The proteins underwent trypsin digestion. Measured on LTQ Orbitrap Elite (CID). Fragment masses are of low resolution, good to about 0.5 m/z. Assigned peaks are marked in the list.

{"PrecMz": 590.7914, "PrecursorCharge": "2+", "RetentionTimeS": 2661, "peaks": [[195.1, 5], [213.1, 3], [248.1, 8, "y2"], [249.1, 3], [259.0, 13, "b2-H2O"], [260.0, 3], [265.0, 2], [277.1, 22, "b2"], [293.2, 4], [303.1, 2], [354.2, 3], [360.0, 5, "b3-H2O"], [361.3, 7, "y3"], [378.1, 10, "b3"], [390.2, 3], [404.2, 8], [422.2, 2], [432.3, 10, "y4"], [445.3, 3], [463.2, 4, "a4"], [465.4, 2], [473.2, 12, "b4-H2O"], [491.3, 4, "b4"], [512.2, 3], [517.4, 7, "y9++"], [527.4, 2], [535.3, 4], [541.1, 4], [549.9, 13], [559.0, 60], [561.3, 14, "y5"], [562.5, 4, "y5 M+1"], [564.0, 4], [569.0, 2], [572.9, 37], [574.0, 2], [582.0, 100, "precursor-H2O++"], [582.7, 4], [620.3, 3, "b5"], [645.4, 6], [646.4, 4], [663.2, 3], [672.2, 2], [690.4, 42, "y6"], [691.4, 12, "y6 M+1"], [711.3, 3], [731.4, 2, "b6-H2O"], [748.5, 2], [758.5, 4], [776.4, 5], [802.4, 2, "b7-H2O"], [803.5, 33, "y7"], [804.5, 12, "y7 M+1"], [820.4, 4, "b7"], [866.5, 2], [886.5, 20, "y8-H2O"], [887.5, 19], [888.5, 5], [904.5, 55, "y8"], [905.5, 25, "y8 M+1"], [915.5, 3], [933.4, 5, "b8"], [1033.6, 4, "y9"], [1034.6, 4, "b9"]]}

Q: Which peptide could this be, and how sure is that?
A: M(+15.99)ETIEEAITK
Assignment confidence: 99%

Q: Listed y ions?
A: y2, y3, y4, y5, y6, y7, y8 and y9.